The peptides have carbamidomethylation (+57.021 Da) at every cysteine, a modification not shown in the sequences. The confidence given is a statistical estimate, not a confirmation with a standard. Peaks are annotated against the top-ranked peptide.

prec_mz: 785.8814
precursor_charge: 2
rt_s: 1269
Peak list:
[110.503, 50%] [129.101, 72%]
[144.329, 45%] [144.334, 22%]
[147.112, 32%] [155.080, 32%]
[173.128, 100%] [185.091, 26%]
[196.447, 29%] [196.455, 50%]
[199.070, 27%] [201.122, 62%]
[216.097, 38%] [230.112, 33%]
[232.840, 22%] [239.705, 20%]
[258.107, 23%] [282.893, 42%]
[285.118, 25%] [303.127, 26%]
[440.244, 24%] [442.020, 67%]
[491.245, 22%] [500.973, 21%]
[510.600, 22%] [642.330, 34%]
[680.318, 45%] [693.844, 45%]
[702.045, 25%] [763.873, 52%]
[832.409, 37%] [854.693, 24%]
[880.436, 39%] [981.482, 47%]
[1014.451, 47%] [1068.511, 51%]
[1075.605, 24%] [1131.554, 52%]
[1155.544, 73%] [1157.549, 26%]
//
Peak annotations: y(1) +K = 147.112; y(8) = 680.318; y(10) +SL = 880.436; y(11) +T = 981.482; y(11)²⁺ = 491.245; y(12) +S = 1068.511; y(13) +S = 1155.544; b(2) +TV = 201.122; y(1)-H2O = 129.101; a(2) = 173.128; internal GTG = 216.097; internal SQS-H2O = 285.118; internal SQS = 303.127
First choice: TVSQSSTSLSSGTGSGK (fairly high, 90%)
Modified residues: none | Chemical formula: C61H107N19O29 | Calculated mass: 1569.7482 Da | Backbone bonds with an ion: 7 of 16 | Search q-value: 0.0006 | From protein: ALF transcription elongation factor 4 (AFF4, A0A671YFF0) | Measured neutral mass: 1569.748 Da

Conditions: The sample is from Sparus aurata. Recorded for this sample: material: skin mucus; treatment: hypoxia. Proteins were cut into peptides with trypsin. The instrument used was Q Exactive.